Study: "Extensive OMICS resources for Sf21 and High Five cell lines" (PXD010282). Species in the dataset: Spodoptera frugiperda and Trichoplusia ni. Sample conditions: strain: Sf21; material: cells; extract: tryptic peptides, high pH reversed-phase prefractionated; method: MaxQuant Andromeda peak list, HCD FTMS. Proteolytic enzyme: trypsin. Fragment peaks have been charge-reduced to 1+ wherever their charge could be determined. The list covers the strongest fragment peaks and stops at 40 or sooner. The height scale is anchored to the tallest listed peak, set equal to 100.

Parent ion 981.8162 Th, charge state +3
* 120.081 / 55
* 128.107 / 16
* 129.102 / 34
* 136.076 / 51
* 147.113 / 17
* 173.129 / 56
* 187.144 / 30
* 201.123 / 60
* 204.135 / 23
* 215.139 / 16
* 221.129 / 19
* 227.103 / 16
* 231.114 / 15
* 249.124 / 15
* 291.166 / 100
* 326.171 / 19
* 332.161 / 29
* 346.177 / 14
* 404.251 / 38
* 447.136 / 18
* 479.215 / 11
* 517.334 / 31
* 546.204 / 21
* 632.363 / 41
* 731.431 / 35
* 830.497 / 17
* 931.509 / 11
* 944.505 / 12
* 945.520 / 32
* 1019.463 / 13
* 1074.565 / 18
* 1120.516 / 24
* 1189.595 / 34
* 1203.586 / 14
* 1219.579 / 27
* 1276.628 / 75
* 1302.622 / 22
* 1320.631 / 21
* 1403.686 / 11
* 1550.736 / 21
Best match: VTYN[Deamidated]GTEKPEVTFTVSDEDVVDLISGK (prob. 0.98)
Mods: deamidation on N4
Error: -0.6 ppm
Bonds covered: 17 of 26
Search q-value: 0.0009
Identified fragments: 120.081 imm(F), 129.102 y(1)-H2O, 136.076 imm(Y), 147.113 y(1), 173.129 a(2), 201.123 b(2), 204.135 y(2), 221.129 internal TF-CO, 227.103 internal PE, 231.114 internal TF-H2O, 249.124 internal TF, 291.166 y(3), 326.171 internal PEV, 346.177 b(3)-H2O, 404.251 y(4), 447.136 internal SDED, 479.215 b(4), 517.334 y(5), 632.363 y(6), 731.431 y(7), 830.497 y(8), 945.520 y(9), 1074.565 y(10), 1120.516 b(10), 1189.595 y(11), 1219.579 b(11), 1276.628 y(12), 1302.622 b(12)-H2O, 1320.631 b(12), 1550.736 b(14)-H2O